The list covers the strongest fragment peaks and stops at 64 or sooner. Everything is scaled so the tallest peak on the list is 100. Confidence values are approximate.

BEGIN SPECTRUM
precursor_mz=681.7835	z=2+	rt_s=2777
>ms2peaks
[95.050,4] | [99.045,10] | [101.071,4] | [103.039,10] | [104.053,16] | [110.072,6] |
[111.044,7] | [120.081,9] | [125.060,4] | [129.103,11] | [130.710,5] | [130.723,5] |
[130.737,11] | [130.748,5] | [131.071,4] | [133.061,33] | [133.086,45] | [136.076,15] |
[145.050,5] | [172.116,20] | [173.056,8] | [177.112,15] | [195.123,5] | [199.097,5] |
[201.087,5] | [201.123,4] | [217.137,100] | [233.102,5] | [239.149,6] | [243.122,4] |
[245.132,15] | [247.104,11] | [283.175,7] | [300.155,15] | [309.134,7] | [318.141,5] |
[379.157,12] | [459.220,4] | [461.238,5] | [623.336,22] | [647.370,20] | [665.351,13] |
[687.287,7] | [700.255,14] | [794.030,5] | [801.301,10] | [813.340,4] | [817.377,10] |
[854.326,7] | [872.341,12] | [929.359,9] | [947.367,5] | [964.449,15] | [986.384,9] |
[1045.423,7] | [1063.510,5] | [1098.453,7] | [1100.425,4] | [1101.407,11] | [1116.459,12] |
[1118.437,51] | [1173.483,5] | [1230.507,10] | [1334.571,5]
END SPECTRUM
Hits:
- MIGNMEHMTAGGN: firm
Mods: none | Chemical formula: C53H87N17O19S3 | Monoisotopic mass: 1361.5526 Da | Bond coverage: 8 of 12 | From protein: Myeloid leukemia factor 2 (MLF2, Q15773) | Residues: 86-98 | Species: Homo sapiens
Ion assignments: 104.053 = Imm-M | 110.072 = Imm-H | 133.061 = y1 | 173.056 = y2-NH3 | 217.137 = a2 | 245.132 = b2 | 247.104 = y3 | 318.141 = y4 | 687.287 = y7 | 813.340 = b7 | 929.359 = y9-H2O | 947.367 = y9 | 1045.423 = b9 | 1098.453 = b10-H2O | 1100.425 = y11-H2O | 1101.407 = y11-NH3 | 1116.459 = b10 | 1118.437 = y11 | 1173.483 = b11 | 1230.507 = b12

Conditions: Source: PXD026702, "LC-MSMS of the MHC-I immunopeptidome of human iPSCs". Organism of origin: Homo sapiens. The sample: strain: Fibro-iPSC; material: cells; treatment: untreated; extract: MHC class I immunoprecipitation (W6/32). These peptides were analyzed without prior protease digestion. The data come from Q Exactive HF.